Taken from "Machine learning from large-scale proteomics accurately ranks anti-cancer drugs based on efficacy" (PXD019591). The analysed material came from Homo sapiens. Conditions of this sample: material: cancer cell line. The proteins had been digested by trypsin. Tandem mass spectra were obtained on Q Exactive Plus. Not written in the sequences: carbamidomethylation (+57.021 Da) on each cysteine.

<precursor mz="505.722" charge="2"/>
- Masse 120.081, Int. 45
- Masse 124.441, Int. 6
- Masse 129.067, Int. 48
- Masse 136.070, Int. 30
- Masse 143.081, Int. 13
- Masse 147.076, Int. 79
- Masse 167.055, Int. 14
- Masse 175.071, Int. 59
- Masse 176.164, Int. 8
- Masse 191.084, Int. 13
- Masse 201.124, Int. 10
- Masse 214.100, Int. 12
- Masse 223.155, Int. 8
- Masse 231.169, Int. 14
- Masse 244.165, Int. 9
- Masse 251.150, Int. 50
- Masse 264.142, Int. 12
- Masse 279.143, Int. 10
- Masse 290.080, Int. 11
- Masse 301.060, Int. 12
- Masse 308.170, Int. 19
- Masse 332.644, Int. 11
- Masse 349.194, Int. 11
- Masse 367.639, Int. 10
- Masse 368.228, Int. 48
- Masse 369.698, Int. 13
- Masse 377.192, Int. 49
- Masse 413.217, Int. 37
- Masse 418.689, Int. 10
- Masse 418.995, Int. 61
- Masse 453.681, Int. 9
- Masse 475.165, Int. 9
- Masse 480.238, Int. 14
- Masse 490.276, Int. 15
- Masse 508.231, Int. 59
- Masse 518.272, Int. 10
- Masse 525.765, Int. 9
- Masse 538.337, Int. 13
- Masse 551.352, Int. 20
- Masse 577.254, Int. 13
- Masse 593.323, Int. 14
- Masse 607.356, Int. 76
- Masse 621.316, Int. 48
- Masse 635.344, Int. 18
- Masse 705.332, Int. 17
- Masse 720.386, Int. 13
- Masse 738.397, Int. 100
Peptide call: SSMS[+79.9663]GLHLV (confident)
Modified residues: phosphorylation on S4 | Bonds covered: 5 of 8 | Protein: Acetyl-CoA carboxylase 1 (ACACA, Q13085) | Residues: 77-85 | Protein's organism: Homo sapiens | Precursor neutral mass: 1009.429 Da | Peptide ends: one end was not made by the enzyme
Peak labels: 147.076: a2+, 175.071: b2+, 231.169: y2+, 308.170: int(GLH), 368.228: y3+, 369.698: y7-H3PO4++, 413.217: y8-H3PO4++, 418.689: y7++, 538.337: y5+, 607.356: y6-H3PO4+, 705.332: y6+, 738.397: y7-H3PO4+